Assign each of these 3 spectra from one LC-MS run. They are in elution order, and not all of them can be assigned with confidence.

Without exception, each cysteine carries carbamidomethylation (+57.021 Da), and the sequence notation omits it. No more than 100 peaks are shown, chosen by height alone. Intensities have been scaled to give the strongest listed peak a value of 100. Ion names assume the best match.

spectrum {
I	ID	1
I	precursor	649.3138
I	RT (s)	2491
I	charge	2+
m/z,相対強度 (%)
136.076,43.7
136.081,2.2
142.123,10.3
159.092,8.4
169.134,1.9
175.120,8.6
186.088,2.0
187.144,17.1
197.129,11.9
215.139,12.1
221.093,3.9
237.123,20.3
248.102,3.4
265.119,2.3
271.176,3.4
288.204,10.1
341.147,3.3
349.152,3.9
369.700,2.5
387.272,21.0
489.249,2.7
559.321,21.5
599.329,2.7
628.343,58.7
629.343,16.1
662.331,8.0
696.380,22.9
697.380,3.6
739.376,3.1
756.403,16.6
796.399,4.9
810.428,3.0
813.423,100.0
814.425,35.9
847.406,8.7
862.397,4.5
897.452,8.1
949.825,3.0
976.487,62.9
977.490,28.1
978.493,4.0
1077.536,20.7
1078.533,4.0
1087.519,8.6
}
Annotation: -
First choice: unidentified

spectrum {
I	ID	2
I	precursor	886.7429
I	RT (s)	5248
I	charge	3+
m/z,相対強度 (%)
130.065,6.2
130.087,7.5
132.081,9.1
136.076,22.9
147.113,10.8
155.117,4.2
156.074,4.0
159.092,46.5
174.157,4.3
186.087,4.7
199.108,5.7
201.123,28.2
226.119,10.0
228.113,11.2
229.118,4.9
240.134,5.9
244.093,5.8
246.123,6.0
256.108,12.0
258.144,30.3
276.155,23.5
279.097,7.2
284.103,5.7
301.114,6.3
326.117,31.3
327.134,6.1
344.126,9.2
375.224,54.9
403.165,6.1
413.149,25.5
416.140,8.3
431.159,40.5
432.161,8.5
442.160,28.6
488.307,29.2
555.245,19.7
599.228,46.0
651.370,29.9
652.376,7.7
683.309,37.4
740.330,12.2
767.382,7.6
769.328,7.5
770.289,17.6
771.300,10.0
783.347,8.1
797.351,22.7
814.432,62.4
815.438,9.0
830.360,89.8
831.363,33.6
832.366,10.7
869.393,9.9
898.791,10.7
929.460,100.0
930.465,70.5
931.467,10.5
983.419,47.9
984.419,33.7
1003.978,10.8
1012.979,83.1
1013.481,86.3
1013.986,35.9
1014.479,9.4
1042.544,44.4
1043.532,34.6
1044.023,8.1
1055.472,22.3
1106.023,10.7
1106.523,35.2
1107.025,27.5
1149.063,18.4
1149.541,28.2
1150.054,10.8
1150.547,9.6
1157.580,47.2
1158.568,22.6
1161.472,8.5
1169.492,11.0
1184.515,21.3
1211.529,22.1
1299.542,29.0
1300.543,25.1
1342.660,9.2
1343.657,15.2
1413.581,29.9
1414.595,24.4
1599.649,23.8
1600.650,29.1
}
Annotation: 147.113 (y1 +K) | 276.155 (y2 +E) | 375.224 (y3 +V) | 488.307 (y4 +I) | 651.370 (y5 +Y) | 814.432 (y6 +Y) | 929.460 (y7 +D) | 1042.544 (y8 +I) | 1157.580 (y9 +D) | 1342.660 (y12 +GGA) | 1012.979 (y18^2) | 1106.023 (y19^2 +W) | 1149.541 (y20^2 +S) | 130.087 (y1-NH3) | 258.144 (y2-H2O) | 1003.978 (y18-H2O^2) | 830.360 (b7-NH3) | 1055.472 (b9-NH3) | 1184.515 (b10-NH3) | 1299.542 (b11-NH3) | 1413.581 (b13-NH3) | 1599.649 (b15-NH3) | 186.087 (GGA internal) | 201.123 (SL internal) | 226.119 (PQ internal) | 229.118 (DI internal) | 244.093 (GAD internal) | 279.097 (DY internal) | 301.114 (DGGA internal) | 327.134 (YY internal) | 442.160 (DYY internal) | 555.245 (IDYY internal) | 136.076 (Imm-Y) | 159.092 (Imm-W) | 652.376 (y5+i) | 815.438 (y6+i) | 831.363 (b7-NH3+i) | 832.366 (b7-NH3+2i) | 930.465 (y7+i) | 931.467 (y7+2i) | 1013.481 (y18^2+i) | 1013.986 (y18^2+2i) | 1014.479 (y18^2+3i) | 1300.543 (b11-NH3+i) | 1414.595 (b13-NH3+i) | 1600.650 (b15-NH3+i)
First choice: CSLSWGRPQEDGGADIDYYIVEK
Probability correct: 0.99
Alternative assignments: n/a
Chemical formula: C116H172N30O40S | Precursor mass error: +0.0 ppm | Matched intensity: 66%

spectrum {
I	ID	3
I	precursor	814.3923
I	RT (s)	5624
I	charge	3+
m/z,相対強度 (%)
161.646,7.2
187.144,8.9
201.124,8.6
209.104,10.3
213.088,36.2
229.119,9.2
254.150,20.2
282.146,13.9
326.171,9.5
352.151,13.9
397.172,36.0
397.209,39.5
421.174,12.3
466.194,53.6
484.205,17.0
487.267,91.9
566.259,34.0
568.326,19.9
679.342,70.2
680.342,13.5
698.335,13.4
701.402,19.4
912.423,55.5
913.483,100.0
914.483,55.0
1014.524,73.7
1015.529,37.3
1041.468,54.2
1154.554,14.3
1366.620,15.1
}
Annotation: 568.326 (y4) | 912.423 (y7 +NDD) | 1041.468 (y8 +E) | 1154.554 (y9 +L) | 1366.620 (y11 +PD) | 209.104 (b2 +AH) | 566.259 (b5 +DLE) | 679.342 (b6 +L) | 326.171 (LDP internal) | 397.209 (PALD internal) | 680.342 (b6+i)
First choice: AHDLELPALDPDLENDDFFVR
Probability correct: 0.90
Alternative assignments: n/a
Chemical formula: C109H161N27O37 | Precursor mass error: +0.2 ppm | Matched intensity: 35%

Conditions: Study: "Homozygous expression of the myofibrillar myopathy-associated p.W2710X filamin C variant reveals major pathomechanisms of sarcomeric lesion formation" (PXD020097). Source organism: Mus musculus. The sample: material: soleus muscle fiber sarcoplasm, laser-microdissected; extract: tryptic digest. Protein cleavage by trypsin. Instrument | Q Exactive.